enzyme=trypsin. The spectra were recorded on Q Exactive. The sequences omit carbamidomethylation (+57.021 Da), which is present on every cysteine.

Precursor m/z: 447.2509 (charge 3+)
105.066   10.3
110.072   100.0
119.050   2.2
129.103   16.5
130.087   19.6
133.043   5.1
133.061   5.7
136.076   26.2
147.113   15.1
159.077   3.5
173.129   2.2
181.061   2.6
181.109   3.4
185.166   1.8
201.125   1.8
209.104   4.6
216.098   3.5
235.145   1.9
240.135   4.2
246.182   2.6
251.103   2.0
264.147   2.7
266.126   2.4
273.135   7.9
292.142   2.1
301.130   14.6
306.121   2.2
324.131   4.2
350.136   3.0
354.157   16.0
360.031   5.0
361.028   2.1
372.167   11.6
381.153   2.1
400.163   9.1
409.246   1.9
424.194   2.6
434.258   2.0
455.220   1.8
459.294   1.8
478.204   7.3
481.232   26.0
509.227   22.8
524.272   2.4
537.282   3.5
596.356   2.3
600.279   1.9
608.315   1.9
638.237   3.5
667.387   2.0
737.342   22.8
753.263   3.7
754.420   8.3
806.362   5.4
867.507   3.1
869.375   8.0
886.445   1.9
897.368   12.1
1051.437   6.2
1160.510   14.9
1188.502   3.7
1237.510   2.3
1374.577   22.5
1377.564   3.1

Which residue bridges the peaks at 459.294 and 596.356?
Peak-to-peak difference 137.062; matches histidine (H), residue mass 137.059.

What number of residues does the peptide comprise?
It has 13 residues.

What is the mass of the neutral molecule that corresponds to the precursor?
1338.731 Da, found by subtracting 1.00728 from the m/z and multiplying the difference by 3.

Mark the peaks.
y1 147.113 | y4 459.294 | y5 596.356 | y6 667.387 | y7 754.420 | y8 867.507 | y8(2+) 434.258 | b2 216.098 | y1-H2O 129.103 | y1-NH3 130.087 | y2-NH3 201.125 | b5-H2O 455.220 | internal-SAHQ 424.194 | imm. H 110.072

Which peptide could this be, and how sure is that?
SQGTVLSAHQLAK, very high
Probable second peptide in the scan: HYAHIDCPGHADYVK, charge 4, m/z 446.46; its peaks: y2 246.182 | b2 301.130 | b3 372.167 | y3 409.246 | b4 509.227 | y4 524.272 | b6 737.342 | y8 886.445 | b7 897.368 | b9 1051.437 | b10 1188.502